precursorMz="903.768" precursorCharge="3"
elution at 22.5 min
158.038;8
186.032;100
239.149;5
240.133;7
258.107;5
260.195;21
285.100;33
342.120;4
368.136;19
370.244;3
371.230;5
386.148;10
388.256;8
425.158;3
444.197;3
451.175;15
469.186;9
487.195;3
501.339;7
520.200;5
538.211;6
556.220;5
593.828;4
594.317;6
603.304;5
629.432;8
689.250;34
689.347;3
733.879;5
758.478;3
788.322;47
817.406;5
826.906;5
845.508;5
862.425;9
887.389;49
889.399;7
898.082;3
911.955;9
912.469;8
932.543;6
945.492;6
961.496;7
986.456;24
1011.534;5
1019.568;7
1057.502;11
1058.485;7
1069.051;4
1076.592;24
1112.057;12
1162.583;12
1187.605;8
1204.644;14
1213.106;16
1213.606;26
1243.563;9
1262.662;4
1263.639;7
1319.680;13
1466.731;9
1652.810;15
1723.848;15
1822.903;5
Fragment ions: no ion series assigned
Peptide candidates: no peptide assigned
Precursor neutral mass: 2708.282 Da

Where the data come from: Enzymatic digestion was performed using chymotrypsin. Acquisition details: instrument Q Exactive, fragmentation HCD.